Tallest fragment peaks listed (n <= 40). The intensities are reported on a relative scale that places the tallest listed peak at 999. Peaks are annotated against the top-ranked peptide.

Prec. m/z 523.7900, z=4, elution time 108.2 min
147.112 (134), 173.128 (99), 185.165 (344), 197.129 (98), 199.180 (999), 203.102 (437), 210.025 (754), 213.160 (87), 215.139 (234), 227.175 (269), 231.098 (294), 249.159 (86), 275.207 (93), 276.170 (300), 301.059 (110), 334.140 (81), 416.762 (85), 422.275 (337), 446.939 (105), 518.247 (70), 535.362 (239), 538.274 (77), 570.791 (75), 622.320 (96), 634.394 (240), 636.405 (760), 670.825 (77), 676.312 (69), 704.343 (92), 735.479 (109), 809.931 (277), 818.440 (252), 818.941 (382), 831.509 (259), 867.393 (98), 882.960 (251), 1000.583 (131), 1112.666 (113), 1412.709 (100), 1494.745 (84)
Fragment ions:
* 147.11 = y1
* 275.21 = y2
* 422.28 = y3
* 535.36 = y4
* 636.41 = y5
* 735.48 = y6
* 1112.67 = y9
* 818.44 = y14 2+
* 882.96 = y15 2+
* 227.18 = b2
* 809.93 = y14-NH3 2+
* 538.27 = b10-H2O 2+
* 199.18 = a2
* 197.13 = int LT-H2O
* 203.10 = int TE-CO
* 215.14 = int LT
* 231.10 = int TE
* 276.17 = int FK
* 818.94 = y14 2+ isotope
Top hit: LLTEEGEHALYTVTLFKK
Estimated probability: 99%
Precursor mass error: +2.7 ppm; Backbone bonds with an ion: 10 of 17; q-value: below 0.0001; From protein: V-type proton ATPase subunit C (vha-11, Q9XXU9); Species: Caenorhabditis elegans; Order not fixed by the main ion series: E5-A9, L10-T12

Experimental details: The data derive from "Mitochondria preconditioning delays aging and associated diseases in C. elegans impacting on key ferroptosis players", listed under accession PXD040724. The sample comes from Caenorhabditis elegans. About 4000 worms per sample lysed with a TissueLyser II, in-solution tryptic digestion, micro-SPE clean-up, LC-MS/MS on a Q Exactive. Conditions of this sample: material: whole worms; extract: tryptic digest of worm lysate. Proteins were proteolysed with trypsin. Acquired on Q Exactive.